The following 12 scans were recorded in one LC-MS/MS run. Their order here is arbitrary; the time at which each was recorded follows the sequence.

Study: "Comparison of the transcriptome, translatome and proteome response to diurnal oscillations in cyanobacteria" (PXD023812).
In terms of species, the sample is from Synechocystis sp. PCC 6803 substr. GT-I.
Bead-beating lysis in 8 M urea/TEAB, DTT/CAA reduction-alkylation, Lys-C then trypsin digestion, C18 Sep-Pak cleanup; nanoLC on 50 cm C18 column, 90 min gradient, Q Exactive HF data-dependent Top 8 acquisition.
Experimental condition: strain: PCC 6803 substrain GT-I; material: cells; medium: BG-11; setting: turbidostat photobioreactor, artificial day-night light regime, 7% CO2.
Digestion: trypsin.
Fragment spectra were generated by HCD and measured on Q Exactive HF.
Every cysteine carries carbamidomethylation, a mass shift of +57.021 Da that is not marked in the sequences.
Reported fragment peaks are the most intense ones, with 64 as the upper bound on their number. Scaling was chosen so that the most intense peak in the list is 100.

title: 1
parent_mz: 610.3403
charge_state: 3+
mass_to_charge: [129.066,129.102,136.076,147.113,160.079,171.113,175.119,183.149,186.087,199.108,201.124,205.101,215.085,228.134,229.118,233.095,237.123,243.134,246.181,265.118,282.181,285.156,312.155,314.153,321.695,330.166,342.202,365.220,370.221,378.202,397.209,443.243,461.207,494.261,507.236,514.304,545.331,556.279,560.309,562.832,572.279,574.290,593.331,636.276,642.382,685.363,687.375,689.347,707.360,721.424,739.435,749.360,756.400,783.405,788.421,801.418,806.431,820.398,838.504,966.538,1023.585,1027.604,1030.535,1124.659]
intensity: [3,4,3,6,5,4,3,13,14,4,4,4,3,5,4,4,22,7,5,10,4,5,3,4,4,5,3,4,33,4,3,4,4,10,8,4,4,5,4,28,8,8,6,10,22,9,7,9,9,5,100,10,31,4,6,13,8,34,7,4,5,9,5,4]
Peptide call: TYLESLVGQVPPGIEVK
Probability: 99%
Fragment ions: y1-H2O = 129.102; immonium Y = 136.076; y1 = 147.113; int GI = 171.113; int GQ = 186.087; int SL = 201.124; int QV = 228.134; int EV = 229.118; a2 = 237.123; int LE = 243.134; y2 = 246.181; b2 = 265.118; int VGQ = 285.156; int LES-H2O = 312.155; y6++ = 321.695; int LES = 330.166; int IEV = 342.202; int PPGI = 365.220; y7++ = 370.221; b3 = 378.202; int PGIE = 397.209; int PPGIE = 494.261; y5 = 545.331; int PPGIEV = 593.331; y6 = 642.382; b6-H2O = 689.347; b6 = 707.360; y7-H2O = 721.424; y7 = 739.435; b7-H2O = 788.421; b7 = 806.431; y8 = 838.504; y10 = 1023.585
Another precursor seems to contribute: MTVELINPIAIEQGM[Oxidation]R [z=3] - y1 = 175.119; b2 = 233.095; b4 = 461.207; y4 = 507.236; b5 = 574.290; y5 = 636.276; b6 = 687.375; y6 = 749.360; b7 = 801.418; y7 = 820.398; y9 = 1030.535
Retention time: 56.7 min

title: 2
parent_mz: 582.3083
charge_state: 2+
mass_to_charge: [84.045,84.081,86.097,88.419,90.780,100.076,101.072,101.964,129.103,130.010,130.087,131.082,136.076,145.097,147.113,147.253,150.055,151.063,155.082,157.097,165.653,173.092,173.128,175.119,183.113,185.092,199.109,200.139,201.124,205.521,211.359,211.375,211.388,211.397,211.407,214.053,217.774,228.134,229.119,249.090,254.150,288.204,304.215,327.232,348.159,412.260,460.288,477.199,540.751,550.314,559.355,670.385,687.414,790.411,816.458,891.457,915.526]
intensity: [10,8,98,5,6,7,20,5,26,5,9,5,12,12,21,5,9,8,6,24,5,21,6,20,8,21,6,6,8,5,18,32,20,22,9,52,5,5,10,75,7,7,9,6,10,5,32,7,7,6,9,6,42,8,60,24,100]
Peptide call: TM[Oxidation]VEQVTALR
Probability: 99%
Fragment ions: immonium E-H2O = 84.045; immonium L/I = 86.097; immonium Q = 101.072; int TA-CO = 145.097; int TA-H2O = 155.082; int TA = 173.092; int VT-CO = 173.128; y1 = 175.119; int VT-H2O = 183.113; b2-CH4SO = 185.092; int QV-CO = 200.139; int VT = 201.124; int QV = 228.134; int VE = 229.119; b2 = 249.090; y2 = 288.204; b3 = 348.159; y4 = 460.288; b4 = 477.199; p-CH4SO++ = 550.314; y5 = 559.355; y6-NH3 = 670.385; y6 = 687.414; y7 = 816.458; y8 = 915.526
Retention time: 30.7 min

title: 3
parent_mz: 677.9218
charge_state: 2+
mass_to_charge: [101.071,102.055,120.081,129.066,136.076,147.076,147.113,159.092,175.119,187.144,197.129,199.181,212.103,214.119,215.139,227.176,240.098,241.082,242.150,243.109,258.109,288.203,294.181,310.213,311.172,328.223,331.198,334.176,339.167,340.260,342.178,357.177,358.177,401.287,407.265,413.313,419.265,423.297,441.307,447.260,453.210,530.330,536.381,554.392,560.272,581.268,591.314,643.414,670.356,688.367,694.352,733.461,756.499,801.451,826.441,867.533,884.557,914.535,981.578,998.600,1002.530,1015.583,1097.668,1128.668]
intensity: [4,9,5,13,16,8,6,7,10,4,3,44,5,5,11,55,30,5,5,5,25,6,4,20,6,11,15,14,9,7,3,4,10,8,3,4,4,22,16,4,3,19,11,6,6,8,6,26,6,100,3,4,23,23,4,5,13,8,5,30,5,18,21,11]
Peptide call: ILLTIIPPYPSK
Probability: 99%
Fragment ions: immonium Y = 136.076; y1 = 147.113; int LT-CO = 187.144; int LT-H2O = 197.129; a2 = 199.181; int LT = 215.139; b2 = 227.176; int LLT-H2O = 310.213; int LLT = 328.223; y3 = 331.198; b3 = 340.260; int PPY = 358.177; a4 = 413.313; b4-H2O = 423.297; b4 = 441.307; b5-H2O = 536.381; b5 = 554.392; y5 = 591.314; y6-H2O = 670.356; y6 = 688.367; y7 = 801.451; y8 = 914.535; y9 = 1015.583; y10 = 1128.668
Retention time: 57.1 min

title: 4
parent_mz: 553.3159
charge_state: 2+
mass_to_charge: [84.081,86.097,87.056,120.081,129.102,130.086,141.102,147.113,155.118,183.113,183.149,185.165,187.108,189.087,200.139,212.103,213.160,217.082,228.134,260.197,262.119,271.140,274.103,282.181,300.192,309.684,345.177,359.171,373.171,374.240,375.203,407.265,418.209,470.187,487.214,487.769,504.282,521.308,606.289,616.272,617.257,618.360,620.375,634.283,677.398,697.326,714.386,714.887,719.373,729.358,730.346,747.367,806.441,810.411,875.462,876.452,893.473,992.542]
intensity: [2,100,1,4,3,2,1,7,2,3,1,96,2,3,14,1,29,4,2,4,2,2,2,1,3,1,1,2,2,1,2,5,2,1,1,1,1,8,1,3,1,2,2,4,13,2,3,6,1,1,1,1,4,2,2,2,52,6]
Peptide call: IVSEGVNFLK
Probability: 99%
Fragment ions: immonium K-NH3 = 84.081; immonium L/I = 86.097; immonium N = 87.056; immonium F = 120.081; y1-H2O = 129.102; y1-NH3 = 130.086; y1 = 147.113; a2 = 185.165; int VS = 187.108; int SE-CO = 189.087; b2 = 213.160; int SE = 217.082; y2 = 260.197; int NF = 262.119; int GVN = 271.140; int SEG = 274.103; b3-H2O = 282.181; b3 = 300.192; int VSEG = 373.171; int NFL = 375.203; y3 = 407.265; int GVNF = 418.209; y9-H2O++ = 487.769; y4-NH3 = 504.282; y4 = 521.308; y5 = 620.375; y6 = 677.398; y7 = 806.441; y8-H2O = 875.462; y8-NH3 = 876.452; y8 = 893.473; y9 = 992.542
Retention time: 40.7 min

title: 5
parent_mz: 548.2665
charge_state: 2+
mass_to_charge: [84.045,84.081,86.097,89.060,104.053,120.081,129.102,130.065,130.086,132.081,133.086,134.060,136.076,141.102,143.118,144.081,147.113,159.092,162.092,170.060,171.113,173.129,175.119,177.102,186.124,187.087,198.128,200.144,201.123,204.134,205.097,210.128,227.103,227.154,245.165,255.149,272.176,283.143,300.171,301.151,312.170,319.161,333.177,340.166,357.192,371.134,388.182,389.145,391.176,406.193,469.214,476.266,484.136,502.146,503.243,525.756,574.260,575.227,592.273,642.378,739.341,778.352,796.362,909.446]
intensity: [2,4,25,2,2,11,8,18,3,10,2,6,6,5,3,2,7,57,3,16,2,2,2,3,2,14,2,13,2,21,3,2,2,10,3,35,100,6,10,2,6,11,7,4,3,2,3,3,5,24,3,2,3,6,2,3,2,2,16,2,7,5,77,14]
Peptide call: WIGFWSDGK
Probability: 99%
Fragment ions: immonium K-NH3 = 84.081; immonium L/I = 86.097; immonium F = 120.081; y1-H2O = 129.102; y1-NH3 = 130.086; int IG-CO = 143.118; y1 = 147.113; immonium W = 159.092; int IG = 171.113; int GF-CO = 177.102; y2-H2O = 186.124; y2 = 204.134; int GF = 205.097; a2 = 272.176; b2 = 300.171; y3-H2O = 301.151; y3 = 319.161; b3 = 357.192; int WSD-H2O = 371.134; y4-H2O = 388.182; int WSD = 389.145; int GFW = 391.176; y4 = 406.193; y5-H2O = 574.260; y5 = 592.273; y6 = 739.341; y7-H2O = 778.352; y7 = 796.362; y8 = 909.446
Retention time: 52.5 min

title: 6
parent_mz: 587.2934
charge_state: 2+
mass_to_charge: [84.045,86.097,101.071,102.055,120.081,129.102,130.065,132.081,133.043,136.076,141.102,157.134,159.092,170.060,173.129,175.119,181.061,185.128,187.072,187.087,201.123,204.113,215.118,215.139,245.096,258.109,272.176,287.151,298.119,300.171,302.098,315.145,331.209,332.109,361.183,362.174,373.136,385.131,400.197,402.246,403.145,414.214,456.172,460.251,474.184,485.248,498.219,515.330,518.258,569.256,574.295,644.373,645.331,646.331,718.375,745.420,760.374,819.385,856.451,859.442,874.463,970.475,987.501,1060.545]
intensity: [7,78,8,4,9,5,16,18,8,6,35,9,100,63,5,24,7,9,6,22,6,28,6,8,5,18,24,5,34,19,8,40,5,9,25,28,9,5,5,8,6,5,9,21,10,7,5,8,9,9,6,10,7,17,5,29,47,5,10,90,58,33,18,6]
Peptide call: WQVNWVGER
Probability: 99%
Fragment ions: immonium E-H2O = 84.045; immonium Q = 101.071; immonium E = 102.055; immonium W = 159.092; y1 = 175.119; a2 = 287.151; b2-NH3 = 298.119; b2 = 315.145; y3 = 361.183; int VNW = 400.197; b3 = 414.214; y4 = 460.251; y8-H2O++ = 485.248; y5 = 646.331; y6 = 760.374; y7 = 859.442; y8-NH3 = 970.475; y8 = 987.501
Retention time: 43.6 min

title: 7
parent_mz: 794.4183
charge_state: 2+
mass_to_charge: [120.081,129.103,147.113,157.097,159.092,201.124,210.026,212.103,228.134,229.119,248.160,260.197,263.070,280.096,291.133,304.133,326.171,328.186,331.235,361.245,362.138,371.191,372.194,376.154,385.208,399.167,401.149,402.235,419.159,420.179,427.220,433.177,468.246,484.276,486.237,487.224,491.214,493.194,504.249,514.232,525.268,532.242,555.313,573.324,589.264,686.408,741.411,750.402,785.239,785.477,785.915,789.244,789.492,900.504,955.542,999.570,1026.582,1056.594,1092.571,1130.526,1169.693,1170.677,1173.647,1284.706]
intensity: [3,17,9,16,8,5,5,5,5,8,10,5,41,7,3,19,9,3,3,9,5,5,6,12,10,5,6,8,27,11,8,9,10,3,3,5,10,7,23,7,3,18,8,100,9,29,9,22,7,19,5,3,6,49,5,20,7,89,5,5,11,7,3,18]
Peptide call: GVM[Oxidation]DLGVDVLPDLTK
Probability: 99%
Fragment ions: a2 = 129.103; y1 = 147.113; b2 = 157.097; int DL-CO = 201.124; int DL = 229.119; y2 = 248.160; int M[Oxidation]D = 263.070; b3 = 304.133; int LPD = 326.171; int DVL = 328.186; y3 = 361.245; int VM[Oxidation]D = 362.138; int GVDV = 371.191; int M[Oxidation]DL = 376.154; int DLGV = 385.208; b4-H2O = 401.149; b4 = 419.159; int PDLT = 427.220; int M[Oxidation]DLG = 433.177; b5-CH4SO = 468.246; a5 = 504.249; b5-H2O = 514.232; b6-CH4SO = 525.268; b5 = 532.242; y5-H2O = 555.313; y5 = 573.324; b6 = 589.264; y6 = 686.408; y7 = 785.477; y8 = 900.504; y9 = 999.570; y10 = 1056.594; y12 = 1284.706
Another precursor seems to contribute: QTWFATLPELPSAK [z=2] - y4 = 402.235; y7 = 741.411; y9 = 955.542; y10 = 1026.582; y11 = 1173.647
Retention time: 57.2 min

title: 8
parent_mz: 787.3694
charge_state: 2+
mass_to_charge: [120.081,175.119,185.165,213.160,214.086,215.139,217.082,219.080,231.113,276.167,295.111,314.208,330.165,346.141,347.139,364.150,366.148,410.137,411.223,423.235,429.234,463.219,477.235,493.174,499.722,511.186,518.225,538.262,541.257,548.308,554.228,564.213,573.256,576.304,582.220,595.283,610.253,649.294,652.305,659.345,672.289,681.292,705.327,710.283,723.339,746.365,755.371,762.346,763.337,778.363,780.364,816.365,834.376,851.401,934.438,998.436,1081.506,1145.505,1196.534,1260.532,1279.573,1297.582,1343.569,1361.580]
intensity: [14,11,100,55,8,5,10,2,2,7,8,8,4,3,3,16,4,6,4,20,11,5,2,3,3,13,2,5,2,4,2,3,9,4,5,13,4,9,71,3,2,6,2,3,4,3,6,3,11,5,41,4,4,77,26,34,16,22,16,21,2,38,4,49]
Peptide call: VITDFM[Oxidation]AQGGDFTR
Probability: 99%
Fragment ions: immonium F = 120.081; y1 = 175.119; a2 = 185.165; b2 = 213.160; int IT = 215.139; int TD = 217.082; int M[Oxidation]A = 219.080; y2 = 276.167; int FM[Oxidation] = 295.111; b3 = 314.208; int ITD = 330.165; int TDF-H2O = 346.141; int M[Oxidation]AQ = 347.139; int TDF = 364.150; int FM[Oxidation]A = 366.148; int DFM[Oxidation] = 410.137; b4-H2O = 411.223; y3 = 423.235; b4 = 429.234; int ITDF = 477.235; y9++ = 499.722; int TDFM[Oxidation] = 511.186; y4 = 538.262; y10-CH4SO++ = 541.257; a5 = 548.308; y10++ = 573.256; b5 = 576.304; y5 = 595.283; y12-CH4SO++ = 649.294; y6 = 652.305; b6-CH4SO = 659.345; y12-H2O++ = 672.289; y12++ = 681.292; b6-H2O = 705.327; b6 = 723.339; p-CH4SO++ = 755.371; y7-H2O = 762.346; y7-NH3 = 763.337; p-H2O++ = 778.363; y7 = 780.364; y8-NH3 = 834.376; y8 = 851.401; y9-CH4SO = 934.438; y9 = 998.436; y10-CH4SO = 1081.506; y10 = 1145.505; y11-CH4SO = 1196.534; y11 = 1260.532; y12-CH4SO = 1297.582; y12-H2O = 1343.569; y12 = 1361.580
Retention time: 39.8 min

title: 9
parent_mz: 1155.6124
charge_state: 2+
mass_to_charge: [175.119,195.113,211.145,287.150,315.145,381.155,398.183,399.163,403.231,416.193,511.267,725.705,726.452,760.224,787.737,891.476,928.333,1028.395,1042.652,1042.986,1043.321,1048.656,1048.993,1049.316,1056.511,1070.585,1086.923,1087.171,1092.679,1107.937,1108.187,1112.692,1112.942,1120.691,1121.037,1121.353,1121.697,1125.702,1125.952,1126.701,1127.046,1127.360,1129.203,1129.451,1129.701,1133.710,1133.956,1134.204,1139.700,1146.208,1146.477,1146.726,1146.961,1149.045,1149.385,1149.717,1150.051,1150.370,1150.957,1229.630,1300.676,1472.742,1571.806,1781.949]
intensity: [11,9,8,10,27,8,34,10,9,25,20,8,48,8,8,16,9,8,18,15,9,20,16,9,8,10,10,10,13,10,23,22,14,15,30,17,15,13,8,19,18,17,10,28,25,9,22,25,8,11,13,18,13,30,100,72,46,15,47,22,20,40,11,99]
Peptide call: QWTIPLVGDMVTQDPLIIDR
Probability: 99%
Fragment ions: y1 = 175.119; a2 = 287.150; b2 = 315.145; b3-H2O = 398.183; b3-NH3 = 399.163; y3 = 403.231; b3 = 416.193; b4-H2O = 511.267; y6 = 726.452; y16++ = 891.476; y9 = 1070.585; y13 = 1472.742; y14 = 1571.806; y16 = 1781.949
Retention time: 72.6 min

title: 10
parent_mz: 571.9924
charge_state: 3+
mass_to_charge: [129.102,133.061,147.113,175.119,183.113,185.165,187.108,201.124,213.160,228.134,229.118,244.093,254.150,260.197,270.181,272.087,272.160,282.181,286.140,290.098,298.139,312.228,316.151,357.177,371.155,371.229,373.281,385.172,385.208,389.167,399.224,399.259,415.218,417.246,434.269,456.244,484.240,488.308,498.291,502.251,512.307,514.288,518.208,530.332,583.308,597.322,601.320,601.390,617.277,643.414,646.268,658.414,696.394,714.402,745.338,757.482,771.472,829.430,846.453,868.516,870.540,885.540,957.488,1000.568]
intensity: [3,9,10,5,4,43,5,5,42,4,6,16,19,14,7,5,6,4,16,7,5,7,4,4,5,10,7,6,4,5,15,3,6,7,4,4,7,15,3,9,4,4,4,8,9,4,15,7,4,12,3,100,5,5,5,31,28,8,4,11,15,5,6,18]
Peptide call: VLVSDSIDQVGIDILK
Probability: 99%
Fragment ions: y1-H2O = 129.102; y1 = 147.113; int SI-H2O = 183.113; a2 = 185.165; int VS = 187.108; int SI = 201.124; b2 = 213.160; int QV = 228.134; int ID = 229.118; int DQ = 244.093; y2 = 260.197; int VGI = 270.181; int SDS-H2O = 272.087; int GID = 286.140; int SDS = 290.098; int DSI-H2O = 298.139; b3 = 312.228; int DSI = 316.151; int IDQ = 357.177; y3 = 373.281; int VGID = 385.208; int VSDS = 389.167; int GIDI = 399.224; b4 = 399.259; int LVSD = 415.218; y8-H2O++ = 434.269; int IDQV = 456.244; y4 = 488.308; b5 = 514.288; b6-H2O = 583.308; b6 = 601.320; y5 = 601.390; y6 = 658.414; b7-H2O = 696.394; b7 = 714.402; y7 = 757.482; b8 = 829.430; y8-NH3 = 868.516; y8 = 885.540; b9 = 957.488; y9 = 1000.568
Another precursor seems to contribute: GTLVQLLLER [z=2] - y1 = 175.119; b3 = 272.160; b4 = 371.229; y3 = 417.246; y4 = 530.332; y5 = 643.414; y6 = 771.472; y7 = 870.540
Retention time: 59.4 min

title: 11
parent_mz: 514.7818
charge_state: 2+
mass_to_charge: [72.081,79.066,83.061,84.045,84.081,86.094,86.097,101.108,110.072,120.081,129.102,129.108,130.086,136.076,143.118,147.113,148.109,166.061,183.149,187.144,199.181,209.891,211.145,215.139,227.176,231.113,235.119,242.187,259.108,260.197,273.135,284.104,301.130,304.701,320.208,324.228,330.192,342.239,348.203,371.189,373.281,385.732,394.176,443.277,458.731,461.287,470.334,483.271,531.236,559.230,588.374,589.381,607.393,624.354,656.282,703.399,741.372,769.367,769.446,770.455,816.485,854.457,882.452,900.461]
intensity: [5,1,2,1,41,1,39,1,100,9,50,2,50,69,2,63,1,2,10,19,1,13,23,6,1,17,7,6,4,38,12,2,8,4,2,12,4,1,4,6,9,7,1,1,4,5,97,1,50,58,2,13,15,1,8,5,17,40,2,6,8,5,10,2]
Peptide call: [Gln->pyro-Glu]-QFYHPLLK
Probability: 99%
Fragment ions: a1 = 84.045; immonium K-NH3 = 84.081; immonium L/I = 86.097; immonium K = 101.108; immonium H = 110.072; immonium F = 120.081; y1-H2O = 129.102; y1-NH3 = 130.086; immonium Y = 136.076; y1 = 147.113; int PL-CO = 183.149; int LL-CO = 199.181; int PL = 211.145; int LL = 227.176; a2 = 231.113; int HP = 235.119; y2-H2O = 242.187; b2 = 259.108; y2 = 260.197; int YH-CO = 273.135; int YH = 301.130; int PLL = 324.228; int HPL = 348.203; y3 = 373.281; y6++ = 385.732; a3 = 394.176; int HPLL = 461.287; y4 = 470.334; a4 = 531.236; b4 = 559.230; y5 = 607.393; b5 = 656.282; a6 = 741.372; b6 = 769.367; y6 = 770.455; a7 = 854.457; b7 = 882.452
Retention time: 44.6 min

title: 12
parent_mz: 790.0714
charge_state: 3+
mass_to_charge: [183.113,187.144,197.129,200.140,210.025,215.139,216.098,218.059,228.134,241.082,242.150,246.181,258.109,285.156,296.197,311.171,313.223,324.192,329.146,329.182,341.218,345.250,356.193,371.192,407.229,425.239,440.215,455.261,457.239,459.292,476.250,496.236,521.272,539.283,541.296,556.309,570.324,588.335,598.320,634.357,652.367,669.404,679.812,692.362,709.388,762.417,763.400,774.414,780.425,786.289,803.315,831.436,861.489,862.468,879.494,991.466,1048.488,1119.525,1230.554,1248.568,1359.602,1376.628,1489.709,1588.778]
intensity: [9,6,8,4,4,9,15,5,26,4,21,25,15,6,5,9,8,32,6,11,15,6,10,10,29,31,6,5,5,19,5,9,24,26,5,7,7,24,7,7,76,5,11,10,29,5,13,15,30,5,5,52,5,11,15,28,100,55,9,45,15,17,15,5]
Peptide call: [Gln->pyro-Glu]-QVLTNLGAVLQEAGCGWENVVK
Probability: 99%
Fragment ions: a2 = 183.113; int LT-CO = 187.144; int LT-H2O = 197.129; int NL-CO = 200.140; int LT = 215.139; int TN = 216.098; int GC = 218.059; int NL = 228.134; int LQ = 242.150; y2 = 246.181; int QE = 258.109; int NLG = 285.156; a3 = 296.197; int LTN-H2O = 311.171; b3 = 324.192; int QEA = 329.146; int LTN = 329.182; int VLQ = 341.218; y3 = 345.250; int NLGA = 356.193; int LQE = 371.192; b4-H2O = 407.229; b4 = 425.239; y4 = 459.292; y8++ = 496.236; b5-H2O = 521.272; b5 = 539.283; y5-H2O = 570.324; y5 = 588.335; b6-H2O = 634.357; b6 = 652.367; y12-H2O++ = 679.812; b7-NH3 = 692.362; b7 = 709.388; b8-H2O = 762.417; b8-NH3 = 763.400; y6 = 774.414; b8 = 780.425; y7 = 831.436; b9-H2O = 861.489; b9-NH3 = 862.468; b9 = 879.494; y8 = 991.466; y9 = 1048.488; y10 = 1119.525; y11-H2O = 1230.554; y11 = 1248.568; y12-NH3 = 1359.602; y12 = 1376.628; y13 = 1489.709; y14 = 1588.778
Retention time: 82.5 min